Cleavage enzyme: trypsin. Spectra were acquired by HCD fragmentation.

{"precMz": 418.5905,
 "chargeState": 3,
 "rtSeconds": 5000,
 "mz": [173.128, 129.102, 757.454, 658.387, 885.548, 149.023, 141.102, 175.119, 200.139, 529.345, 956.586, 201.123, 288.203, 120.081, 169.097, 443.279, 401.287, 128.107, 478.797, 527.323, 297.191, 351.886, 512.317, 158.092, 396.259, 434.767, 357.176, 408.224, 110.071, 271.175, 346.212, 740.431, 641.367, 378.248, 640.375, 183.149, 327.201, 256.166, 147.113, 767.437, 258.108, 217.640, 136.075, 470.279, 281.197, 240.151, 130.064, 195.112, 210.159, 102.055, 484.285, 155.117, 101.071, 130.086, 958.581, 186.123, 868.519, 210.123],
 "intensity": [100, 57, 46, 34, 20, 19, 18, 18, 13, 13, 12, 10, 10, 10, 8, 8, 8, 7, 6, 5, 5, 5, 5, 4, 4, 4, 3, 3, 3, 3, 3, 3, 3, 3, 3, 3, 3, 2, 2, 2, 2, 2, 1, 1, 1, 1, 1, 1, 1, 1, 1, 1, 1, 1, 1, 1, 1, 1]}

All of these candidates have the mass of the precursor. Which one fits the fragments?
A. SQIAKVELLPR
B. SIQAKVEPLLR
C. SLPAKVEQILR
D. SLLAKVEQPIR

It is C, SLPAKVEQILR. Looking at matched b and y ions, we get 1 for A, 5 for B, 12 for C and 4 for D.

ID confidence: 0.99
Peak identities: y(1) 175.119; y(2) 288.203; y(3) 401.287; y(4) 529.345; y(5) 658.387; y(6) 757.454; y(7) 885.548; y(7)++ 443.279; y(8) 956.586; y(8)++ 478.797; y(9)++ 527.323; y(9)+++ 351.886; b(2) 201.123; y(1)-NH3 158.092; y(2)-NH3 271.175; y(4)-NH3 512.317; y(5)-H2O 640.375; y(5)-NH3 641.367; y(6)-NH3 740.431; y(7)-NH3 868.519; y(7)-NH3++ 434.767; y(8)-NH3++ 470.279; b(5)-H2O++ 240.151; a(2) 173.128; internal PA-CO 141.102; internal PA 169.097; internal AK 200.139; internal EQ 258.108; internal PAK 297.191; internal VEQ 357.176; internal PAKV 396.259; Imm-Q 101.071; Imm-E 102.055